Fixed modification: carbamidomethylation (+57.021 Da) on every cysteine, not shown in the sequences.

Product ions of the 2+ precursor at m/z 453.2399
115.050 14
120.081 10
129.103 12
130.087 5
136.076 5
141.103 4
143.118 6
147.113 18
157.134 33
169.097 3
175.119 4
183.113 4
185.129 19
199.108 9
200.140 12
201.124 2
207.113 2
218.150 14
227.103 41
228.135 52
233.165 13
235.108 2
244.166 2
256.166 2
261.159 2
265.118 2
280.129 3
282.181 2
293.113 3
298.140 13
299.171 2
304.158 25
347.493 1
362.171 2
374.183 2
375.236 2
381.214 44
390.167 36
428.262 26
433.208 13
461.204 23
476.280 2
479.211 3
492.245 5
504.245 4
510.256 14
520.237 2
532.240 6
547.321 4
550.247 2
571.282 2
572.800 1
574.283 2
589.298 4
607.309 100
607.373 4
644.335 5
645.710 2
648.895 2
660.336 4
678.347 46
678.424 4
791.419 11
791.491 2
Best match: (carb)-ALAPEYAK
Probability: 99%
Close rivals: none
Elemental formula: C41H64N10O13; Monoisotopic mass: 904.4654 Da; Intensity explained: 80%; Bonds covered: 7 of 7; Protein match: Protein disulfide-isomerase (P4HB, P07237); Protein positions: 58-65; Organism: Homo sapiens; Precursor neutral mass: 904.465 Da; Residues whose order the peaks leave open: none
Matched peaks:
b1	115.050
y1-H2O	129.103
y1-NH3	130.087
immonium Y	136.076
int(AP-CO)	141.103
y1	147.113
int(LA-CO)	157.134
int(AP)	169.097
int(LA)	185.129
int(PE-CO)	199.108
a2	200.140
y2-NH3	201.124
int(YA-CO)	207.113
y2	218.150
int(PE)	227.103
b2	228.135
int(YA)	235.108
int(EY-CO)	265.118
int(APE-H2O)	280.129
int(LAP)	282.181
int(EY)	293.113
int(APE)	298.140
b3	299.171
y5^2	304.158
y3	381.214
int(PEY)	390.167
int(APEY)	461.204
y4-H2O	492.245
y4	510.256
y5-H2O	589.298
y5	607.309
y6-H2O	660.336
y6	678.347

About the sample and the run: Sample from Homo sapiens. Sample conditions: clinical group: histologically normal; time: fetal; material: placenta; extract: basic reversed-phase peptide fractionation; method: basic reversed-phase fractionation, LTQ Orbitrap Elite; fraction: 11. The protein sample was treated with trypsin for digestion. Precursors were fragmented using HCD.